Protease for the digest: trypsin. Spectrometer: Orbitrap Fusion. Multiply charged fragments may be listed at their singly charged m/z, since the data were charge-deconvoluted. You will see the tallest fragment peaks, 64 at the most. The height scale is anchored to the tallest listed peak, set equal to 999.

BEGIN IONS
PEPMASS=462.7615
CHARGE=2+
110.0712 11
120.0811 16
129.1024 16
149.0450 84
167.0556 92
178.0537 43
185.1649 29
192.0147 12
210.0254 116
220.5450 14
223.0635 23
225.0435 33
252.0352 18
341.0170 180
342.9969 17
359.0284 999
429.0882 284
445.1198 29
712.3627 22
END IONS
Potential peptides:
#1 VLAELHDK | 60%
#2 something unlisted | 40%
Precursor neutral mass: 923.508 Da
Ion assignments:
mz,ion
712.3627,y6
129.1024,y1-H2O
185.1649,a2
110.0712,H immonium